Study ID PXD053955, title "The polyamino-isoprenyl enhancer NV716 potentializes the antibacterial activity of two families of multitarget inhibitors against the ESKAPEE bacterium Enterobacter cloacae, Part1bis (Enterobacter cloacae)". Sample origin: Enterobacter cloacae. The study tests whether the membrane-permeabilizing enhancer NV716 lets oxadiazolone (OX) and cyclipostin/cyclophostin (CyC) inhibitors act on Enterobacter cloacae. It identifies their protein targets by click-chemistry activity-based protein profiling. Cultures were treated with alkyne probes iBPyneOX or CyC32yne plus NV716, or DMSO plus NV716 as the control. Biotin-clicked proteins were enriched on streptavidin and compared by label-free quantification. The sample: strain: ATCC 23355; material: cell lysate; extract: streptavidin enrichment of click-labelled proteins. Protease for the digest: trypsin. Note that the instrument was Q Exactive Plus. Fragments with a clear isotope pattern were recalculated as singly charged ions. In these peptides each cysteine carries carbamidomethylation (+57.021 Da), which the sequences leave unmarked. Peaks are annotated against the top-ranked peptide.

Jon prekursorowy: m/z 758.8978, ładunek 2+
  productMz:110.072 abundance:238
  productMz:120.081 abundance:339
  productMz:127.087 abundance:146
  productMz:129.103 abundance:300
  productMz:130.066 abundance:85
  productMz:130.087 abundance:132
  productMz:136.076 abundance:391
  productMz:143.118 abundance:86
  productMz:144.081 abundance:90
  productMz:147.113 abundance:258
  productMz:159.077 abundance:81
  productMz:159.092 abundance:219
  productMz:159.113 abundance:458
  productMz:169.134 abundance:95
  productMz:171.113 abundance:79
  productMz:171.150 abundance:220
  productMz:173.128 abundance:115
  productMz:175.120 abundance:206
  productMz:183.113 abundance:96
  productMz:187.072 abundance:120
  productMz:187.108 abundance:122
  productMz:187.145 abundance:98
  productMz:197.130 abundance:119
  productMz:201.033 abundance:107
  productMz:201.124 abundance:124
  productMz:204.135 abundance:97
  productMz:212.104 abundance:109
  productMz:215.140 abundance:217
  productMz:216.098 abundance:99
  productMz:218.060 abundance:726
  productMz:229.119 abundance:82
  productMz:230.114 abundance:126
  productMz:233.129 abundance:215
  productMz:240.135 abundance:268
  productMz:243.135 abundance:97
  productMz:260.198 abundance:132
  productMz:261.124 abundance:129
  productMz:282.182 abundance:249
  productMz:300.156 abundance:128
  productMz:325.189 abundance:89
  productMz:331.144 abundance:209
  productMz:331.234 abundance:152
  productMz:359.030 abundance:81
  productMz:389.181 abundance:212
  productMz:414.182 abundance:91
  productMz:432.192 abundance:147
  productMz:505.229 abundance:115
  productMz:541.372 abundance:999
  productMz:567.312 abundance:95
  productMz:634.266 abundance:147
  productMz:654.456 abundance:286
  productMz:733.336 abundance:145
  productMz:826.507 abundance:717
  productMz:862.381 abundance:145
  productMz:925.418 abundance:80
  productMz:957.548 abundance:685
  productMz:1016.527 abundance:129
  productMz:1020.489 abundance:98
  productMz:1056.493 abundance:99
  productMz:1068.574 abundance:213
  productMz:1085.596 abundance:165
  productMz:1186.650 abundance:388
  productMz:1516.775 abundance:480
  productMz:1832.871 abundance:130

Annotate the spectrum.
147.113,y1 +K
260.198,y2 +I
331.234,y3 +A
541.372,y5 +PL
654.456,y6 +I
826.507,y8 +GD
957.548,y9 +M
1085.596,y10 +Q
1186.650,y11 +T
218.060,b2 +GC
331.144,b3 +L
432.192,b4 +T
129.103,y1-18
130.087,y1-17
1068.574,y10-17
414.182,b4-18
187.145,int(LT-28)
197.130,int(LT-18)
201.124,int(DI-28)
212.104,int(TQ-18)
215.140,int(LT)
229.119,int(DI)
230.114,int(TQ)
282.182,int(PLA)

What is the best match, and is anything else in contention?
GCLTQMGDIPLAIK
Confidence in the match: 99%

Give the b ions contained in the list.
b2, b3 and b4.